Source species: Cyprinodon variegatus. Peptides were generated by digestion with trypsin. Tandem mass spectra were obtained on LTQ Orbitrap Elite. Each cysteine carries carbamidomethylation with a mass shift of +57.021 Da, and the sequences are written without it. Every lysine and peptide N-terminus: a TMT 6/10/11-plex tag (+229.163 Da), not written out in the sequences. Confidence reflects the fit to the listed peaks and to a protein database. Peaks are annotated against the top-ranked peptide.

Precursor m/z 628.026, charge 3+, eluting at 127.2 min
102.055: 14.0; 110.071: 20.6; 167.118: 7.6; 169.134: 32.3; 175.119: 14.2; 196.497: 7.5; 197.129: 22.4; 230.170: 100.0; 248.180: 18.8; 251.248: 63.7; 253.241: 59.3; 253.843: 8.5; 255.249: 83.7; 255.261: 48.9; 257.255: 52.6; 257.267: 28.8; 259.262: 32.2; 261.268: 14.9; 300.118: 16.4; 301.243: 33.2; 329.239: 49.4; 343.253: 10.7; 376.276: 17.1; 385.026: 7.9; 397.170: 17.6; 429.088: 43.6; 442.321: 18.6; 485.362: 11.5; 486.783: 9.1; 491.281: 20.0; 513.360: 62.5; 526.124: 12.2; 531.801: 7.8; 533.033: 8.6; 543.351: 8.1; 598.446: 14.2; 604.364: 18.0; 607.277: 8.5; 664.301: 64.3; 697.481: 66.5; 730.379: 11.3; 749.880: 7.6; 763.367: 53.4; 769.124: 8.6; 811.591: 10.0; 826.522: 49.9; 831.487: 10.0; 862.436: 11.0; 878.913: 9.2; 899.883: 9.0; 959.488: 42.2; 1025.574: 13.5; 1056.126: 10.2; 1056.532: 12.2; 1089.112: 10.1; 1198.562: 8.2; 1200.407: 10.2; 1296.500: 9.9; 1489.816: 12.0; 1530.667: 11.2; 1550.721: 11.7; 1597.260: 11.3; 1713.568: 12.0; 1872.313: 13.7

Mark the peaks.
E immonium	102.055
y1	175.119
cleaved tag	230.170
a1	301.243
b1	329.239
b2	442.321
a3	485.362
b3	513.360
y7	607.277
y8	664.301
b5	697.481
y9	763.367
b6	826.522
y10	862.436
y11	959.488
y12	1056.532

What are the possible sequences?
VLALAEPPVVGGGSGSSR
Match confidence: 99%